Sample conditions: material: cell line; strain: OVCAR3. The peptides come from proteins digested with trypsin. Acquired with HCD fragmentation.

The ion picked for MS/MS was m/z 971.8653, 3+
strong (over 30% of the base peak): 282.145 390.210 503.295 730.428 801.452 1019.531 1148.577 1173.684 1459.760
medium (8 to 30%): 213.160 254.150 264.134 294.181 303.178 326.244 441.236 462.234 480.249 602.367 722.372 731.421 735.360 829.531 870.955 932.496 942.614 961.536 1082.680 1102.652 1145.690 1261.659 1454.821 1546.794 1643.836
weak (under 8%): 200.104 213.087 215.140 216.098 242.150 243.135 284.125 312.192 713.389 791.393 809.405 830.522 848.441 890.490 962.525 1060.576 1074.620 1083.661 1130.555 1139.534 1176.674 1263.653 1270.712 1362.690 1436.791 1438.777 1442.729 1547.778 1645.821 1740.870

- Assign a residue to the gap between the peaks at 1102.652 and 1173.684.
  Gap of 71.032 observed, consistent with residue mass 71.037 for alanine (A).

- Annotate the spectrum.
  303.178 [y2 +QR]; 390.210 [y3 +S]; 503.295 [y4 +L]; 602.367 [y5 +V]; 730.428 [y6 +Q]; 801.452 [y7 +A]; 932.496 [y8 +M]; 1019.531 [y9 +S]; 1148.577 [y10 +E]; 1261.659 [y11 +L]; 1459.760 [y13 +PT]; 1546.794 [y14 +S]; 1643.836 [y15 +P]; 870.955 [y16++ +P]; 213.160 [b2 +LV]; 326.244 [b3 +L]; 829.531 [b8]; 942.614 [b9 +L]; 1102.652 [b10 +C(cam)]; 1173.684 [b11 +A]; 1454.821 [b14 +PPS]; 713.389 [y6-NH3]; 1130.555 [y10-H2O]; 1442.729 [y13-NH3]; 1145.690 [a11]; 200.104 [internal AQ]; 215.140 [internal TL]; 216.098 [internal SQ]; 243.135 [internal LE]; 264.134 [internal PPS-H2O]; 282.145 [internal PPS]; 294.181 [internal PTL-H2O]; 312.192 [internal PTL]; 441.236 [internal PTLE]; 480.249 [internal PPSPT]

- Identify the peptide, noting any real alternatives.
  - LVLLGPHVLC(cam)APPSPTLESMAQVLSQR | 99%

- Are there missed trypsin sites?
  No missed cleavages.

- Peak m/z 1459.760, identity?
  Assignment for m/z 1459.760: y13, i.e. the last 13 residues (PTLESMAQVLSQR), charge 1+.